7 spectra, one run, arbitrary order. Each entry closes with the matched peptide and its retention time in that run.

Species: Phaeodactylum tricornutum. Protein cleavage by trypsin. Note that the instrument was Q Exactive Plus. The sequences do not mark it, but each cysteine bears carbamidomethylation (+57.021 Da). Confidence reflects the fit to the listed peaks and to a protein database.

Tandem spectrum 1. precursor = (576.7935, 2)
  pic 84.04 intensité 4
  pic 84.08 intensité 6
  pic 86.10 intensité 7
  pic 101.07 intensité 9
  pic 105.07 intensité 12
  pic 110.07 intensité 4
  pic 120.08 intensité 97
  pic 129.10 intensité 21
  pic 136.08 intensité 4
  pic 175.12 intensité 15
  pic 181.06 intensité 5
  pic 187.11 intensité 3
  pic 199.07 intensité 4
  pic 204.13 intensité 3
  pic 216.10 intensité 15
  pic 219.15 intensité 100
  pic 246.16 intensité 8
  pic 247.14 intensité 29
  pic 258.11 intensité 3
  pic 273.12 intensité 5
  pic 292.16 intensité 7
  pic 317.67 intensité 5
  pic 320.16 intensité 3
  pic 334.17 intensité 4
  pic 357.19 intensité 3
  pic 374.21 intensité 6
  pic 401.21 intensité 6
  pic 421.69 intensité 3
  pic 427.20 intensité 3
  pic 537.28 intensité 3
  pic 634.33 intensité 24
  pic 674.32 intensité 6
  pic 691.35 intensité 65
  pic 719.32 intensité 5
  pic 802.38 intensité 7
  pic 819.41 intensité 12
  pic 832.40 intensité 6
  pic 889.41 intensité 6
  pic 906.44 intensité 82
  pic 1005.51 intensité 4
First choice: FVSQGPYQAR
Match confidence: near certain
Lower-ranked matches: nothing close
Labelled peaks: a2 219.15, imm(F) 120.08, y8 906.44, y6 691.35, b2 247.14, y5 634.33, internal SQ 216.10, y1 175.12, y7 819.41, imm(Q) 101.07, y2 246.16, y7-NH3 802.38, y3 374.21, b8-H2O 889.41, y6-NH3 674.32, y5²⁺ 317.67, internal SQG 273.12, imm(Y) 136.08, imm(Q-NH3) 84.04, b3 334.17, y9 1005.51, y4 537.28, internal VS 187.11, y3-NH3 357.19
Eluted at 22.6 min

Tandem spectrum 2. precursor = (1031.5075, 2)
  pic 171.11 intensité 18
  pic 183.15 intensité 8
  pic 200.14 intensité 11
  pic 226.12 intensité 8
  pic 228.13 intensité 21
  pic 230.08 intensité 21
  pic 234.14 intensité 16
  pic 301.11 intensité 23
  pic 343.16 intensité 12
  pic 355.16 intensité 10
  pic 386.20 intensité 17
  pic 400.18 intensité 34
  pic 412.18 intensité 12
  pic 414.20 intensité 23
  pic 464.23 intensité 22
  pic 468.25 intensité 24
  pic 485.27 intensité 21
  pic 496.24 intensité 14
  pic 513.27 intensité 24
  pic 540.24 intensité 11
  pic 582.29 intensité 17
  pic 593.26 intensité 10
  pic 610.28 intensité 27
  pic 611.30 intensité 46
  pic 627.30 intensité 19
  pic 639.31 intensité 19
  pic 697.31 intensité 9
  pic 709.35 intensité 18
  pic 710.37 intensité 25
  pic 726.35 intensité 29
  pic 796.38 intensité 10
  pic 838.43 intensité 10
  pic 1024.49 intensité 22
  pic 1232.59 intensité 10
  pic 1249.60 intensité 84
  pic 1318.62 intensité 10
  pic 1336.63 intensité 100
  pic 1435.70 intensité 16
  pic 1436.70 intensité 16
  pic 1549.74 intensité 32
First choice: VADNINVSPQGEQVFTESK
Match confidence: near certain
Lower-ranked matches: nothing close
Labelled peaks: y12 1336.63, y11 1249.60, y5 611.30, b4 400.18, y14 1549.74, b6-NH3 610.28, y6 710.37, b5 513.27, internal ADNI 414.20, internal ADN 301.11, y9 1024.49, y4 464.23, internal DN 230.08, internal NI 228.13, a5 485.27, b6 627.30, internal PQGEQV 639.31, b7-NH3 709.35, b2 171.11, y13 iso1 1436.70, y13 1435.70, y2 234.14, b5-NH3 496.24, internal PQGE 412.18, internal DNI 343.16, internal NI-CO 200.14, internal PQGEQ 540.24, y12-H2O 1318.62, y7 838.43, b8-NH3 796.38, internal PQ 226.12
Eluted at 44.9 min

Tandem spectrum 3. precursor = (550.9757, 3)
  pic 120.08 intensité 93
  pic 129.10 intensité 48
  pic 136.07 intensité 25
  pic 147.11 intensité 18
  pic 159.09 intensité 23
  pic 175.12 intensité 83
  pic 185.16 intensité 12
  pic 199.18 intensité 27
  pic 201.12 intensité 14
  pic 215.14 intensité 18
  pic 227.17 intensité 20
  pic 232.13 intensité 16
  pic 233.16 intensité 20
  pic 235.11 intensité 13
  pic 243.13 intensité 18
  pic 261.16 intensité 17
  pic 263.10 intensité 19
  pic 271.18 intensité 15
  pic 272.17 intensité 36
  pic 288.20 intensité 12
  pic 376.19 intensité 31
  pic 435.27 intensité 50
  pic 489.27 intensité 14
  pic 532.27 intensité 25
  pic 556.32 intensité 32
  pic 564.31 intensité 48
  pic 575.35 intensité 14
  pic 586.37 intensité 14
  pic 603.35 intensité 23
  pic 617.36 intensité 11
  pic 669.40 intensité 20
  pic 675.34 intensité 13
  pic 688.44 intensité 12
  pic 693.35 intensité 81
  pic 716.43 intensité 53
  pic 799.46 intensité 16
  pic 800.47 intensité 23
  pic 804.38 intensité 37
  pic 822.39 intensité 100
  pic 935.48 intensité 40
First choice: VKDFLLLEEEFIR
Match confidence: near certain
Lower-ranked matches: nothing close
Labelled peaks: y6 822.39, imm(F) 120.08, y1 175.12, y5 693.35, b6 716.43, y3 435.27, y4 564.31, y7 935.48, y6-H2O 804.38, internal DFL 376.19, internal LL-CO 199.18, b5 603.35, internal FL-CO 233.16, internal LL 227.17, internal DF 263.10, internal LE-CO 215.14, internal LE 243.13, internal FL 261.16, y2-NH3 271.18, internal DFLL 489.27, a5 575.35, y5-H2O 675.34, internal DF-CO 235.11, y2 288.20, a6 688.44
Eluted at 67.2 min

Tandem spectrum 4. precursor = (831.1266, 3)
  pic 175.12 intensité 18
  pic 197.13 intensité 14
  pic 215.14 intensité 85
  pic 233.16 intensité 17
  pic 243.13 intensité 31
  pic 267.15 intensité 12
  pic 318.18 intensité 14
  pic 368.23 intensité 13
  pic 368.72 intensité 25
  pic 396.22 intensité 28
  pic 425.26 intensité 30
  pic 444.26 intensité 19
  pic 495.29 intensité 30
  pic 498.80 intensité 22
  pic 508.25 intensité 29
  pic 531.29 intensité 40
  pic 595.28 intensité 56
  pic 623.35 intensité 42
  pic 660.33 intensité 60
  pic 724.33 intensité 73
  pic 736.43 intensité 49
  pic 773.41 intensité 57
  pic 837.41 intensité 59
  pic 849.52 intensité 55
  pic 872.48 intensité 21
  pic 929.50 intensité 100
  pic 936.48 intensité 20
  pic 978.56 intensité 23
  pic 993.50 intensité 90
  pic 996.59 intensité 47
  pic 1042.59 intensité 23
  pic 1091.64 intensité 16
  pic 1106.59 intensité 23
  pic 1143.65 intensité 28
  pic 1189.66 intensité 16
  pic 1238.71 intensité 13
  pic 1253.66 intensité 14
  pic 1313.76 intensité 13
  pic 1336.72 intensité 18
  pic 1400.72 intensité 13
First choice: EIPAGGLVQLLFFIGVLESSVM(ox)R
Match confidence: near certain
Lower-ranked matches: nothing close
Labelled peaks: y9-CH4SO 929.50, y9 993.50, a2 215.14, y6 724.33, y6-CH4SO 660.33, y7 837.41, y7-CH4SO 773.41, y5 595.28, y5-CH4SO 531.29, b2 243.13, internal PAGGLV 495.29, y4 508.25, internal PAGGL 396.22, y10-CH4SO 1042.59, b10 978.56, y10 1106.59, y8-CH4SO 872.48, y8 936.48, y4-CH4SO 444.26, y12-CH4SO 1336.72, y1 175.12, b11 1091.64, y11-CH4SO 1189.66, y11 1253.66, internal FIG 318.18, b12 1238.71, y12 1400.72
Eluted at 106.9 min

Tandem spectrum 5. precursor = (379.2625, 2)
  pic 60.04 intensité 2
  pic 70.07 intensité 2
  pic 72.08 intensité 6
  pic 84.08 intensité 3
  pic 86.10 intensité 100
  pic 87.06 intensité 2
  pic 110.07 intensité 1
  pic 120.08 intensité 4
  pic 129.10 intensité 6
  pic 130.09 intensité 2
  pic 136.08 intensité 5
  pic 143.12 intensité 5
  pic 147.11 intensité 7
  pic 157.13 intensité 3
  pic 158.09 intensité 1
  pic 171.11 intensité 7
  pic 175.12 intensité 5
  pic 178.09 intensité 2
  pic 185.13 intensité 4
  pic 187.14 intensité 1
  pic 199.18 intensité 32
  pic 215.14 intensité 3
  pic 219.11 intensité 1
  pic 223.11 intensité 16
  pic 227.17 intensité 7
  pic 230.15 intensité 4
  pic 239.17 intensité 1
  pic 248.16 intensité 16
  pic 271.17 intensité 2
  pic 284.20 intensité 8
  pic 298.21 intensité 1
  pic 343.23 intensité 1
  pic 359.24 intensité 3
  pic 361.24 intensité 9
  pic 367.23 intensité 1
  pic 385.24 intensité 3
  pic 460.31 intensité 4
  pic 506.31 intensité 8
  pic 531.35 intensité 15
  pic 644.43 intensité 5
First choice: LLAVLTK
Match confidence: near certain
Lower-ranked matches: nothing close
Labelled peaks: imm(L/I) 86.10, a2 199.18, y2 248.16, y5 531.35, y3 361.24, internal LAV 284.20, y1 147.11, b2 227.17, internal AV 171.11, y1-H2O 129.10, imm(V) 72.08, y6 644.43, internal AV-CO 143.12, y2-H2O 230.15, internal LA 185.13, y4 460.31, internal LT 215.14, internal AVLT 385.24, imm(K-NH3) 84.08, internal LA-CO 157.13, y1-NH3 130.09, y3-H2O 343.23, internal LT-CO 187.14, b3 298.21
Eluted at 36.4 min

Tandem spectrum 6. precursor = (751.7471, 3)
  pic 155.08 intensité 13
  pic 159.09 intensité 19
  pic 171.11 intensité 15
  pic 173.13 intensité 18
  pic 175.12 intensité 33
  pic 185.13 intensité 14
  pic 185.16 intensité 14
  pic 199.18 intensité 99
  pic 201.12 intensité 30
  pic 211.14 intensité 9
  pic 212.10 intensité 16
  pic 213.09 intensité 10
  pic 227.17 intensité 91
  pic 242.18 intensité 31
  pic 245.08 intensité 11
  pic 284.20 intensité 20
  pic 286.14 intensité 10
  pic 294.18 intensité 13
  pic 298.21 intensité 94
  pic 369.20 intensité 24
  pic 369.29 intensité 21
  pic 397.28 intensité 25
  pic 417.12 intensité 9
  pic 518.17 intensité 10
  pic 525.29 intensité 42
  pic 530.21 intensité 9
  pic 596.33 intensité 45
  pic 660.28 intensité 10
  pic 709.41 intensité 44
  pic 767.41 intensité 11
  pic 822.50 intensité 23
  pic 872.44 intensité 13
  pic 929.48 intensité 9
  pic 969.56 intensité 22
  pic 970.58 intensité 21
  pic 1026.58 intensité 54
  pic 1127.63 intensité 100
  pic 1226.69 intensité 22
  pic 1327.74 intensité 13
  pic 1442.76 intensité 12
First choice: LIAVIGDEDTVTGFLLAGVGHR
Match confidence: near certain
Lower-ranked matches: nothing close
Labelled peaks: y11 1127.63, a2 199.18, b3 298.21, b2 227.17, y10 1026.58, y6 596.33, y7 709.41, y5 525.29, y1 175.12, internal TV 201.12, b4 397.28, y3 369.20, y8 822.50, y12 1226.69, y9 969.56, a4 369.29, internal IAV 284.20, internal TV-CO 173.13, internal AV 171.11, internal IA 185.13, y17²⁺ 872.44, y13 1327.74, internal DE 245.08, internal IGD 286.14, internal GDED 417.12
Eluted at 76.7 min

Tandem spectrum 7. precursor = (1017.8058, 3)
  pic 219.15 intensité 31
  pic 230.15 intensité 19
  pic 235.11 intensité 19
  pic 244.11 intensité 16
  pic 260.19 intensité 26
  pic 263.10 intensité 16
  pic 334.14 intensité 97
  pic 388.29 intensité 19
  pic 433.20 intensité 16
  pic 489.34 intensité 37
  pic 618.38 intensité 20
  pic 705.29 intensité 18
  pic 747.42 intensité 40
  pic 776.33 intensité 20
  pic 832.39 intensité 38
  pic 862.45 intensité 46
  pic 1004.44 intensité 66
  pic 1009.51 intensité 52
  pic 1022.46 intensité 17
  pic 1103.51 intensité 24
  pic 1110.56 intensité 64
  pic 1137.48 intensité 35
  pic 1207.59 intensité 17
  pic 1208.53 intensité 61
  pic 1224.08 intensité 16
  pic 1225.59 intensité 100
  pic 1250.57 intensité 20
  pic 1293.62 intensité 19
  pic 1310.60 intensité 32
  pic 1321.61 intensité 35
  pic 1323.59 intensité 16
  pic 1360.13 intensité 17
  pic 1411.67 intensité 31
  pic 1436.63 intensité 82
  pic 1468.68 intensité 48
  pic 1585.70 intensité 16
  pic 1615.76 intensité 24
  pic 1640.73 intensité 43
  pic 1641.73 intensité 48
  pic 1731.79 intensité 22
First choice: GEFVGDFRNDAIDFGWDTFDEETKLK
Match confidence: near certain
Lower-ranked matches: nothing close
Labelled peaks: y10 1225.59, b3 334.14, b13 1436.63, y9 1110.56, b11 1208.53, y8 1009.51, y12 1468.68, b15 iso1 1641.73, y7 862.45, b15 1640.73, y6 747.42, y4 489.34, b12 1321.61, b10 1137.48, y11 1411.67, y2 260.19, y13 1615.76, y5 618.38, internal DF-CO 235.11, y3 388.29, internal TK 230.15, y10-H2O 1207.59, b9 1022.46, b4 433.20, internal DF 263.10, y20²⁺ 1224.08
Eluted at 72.4 min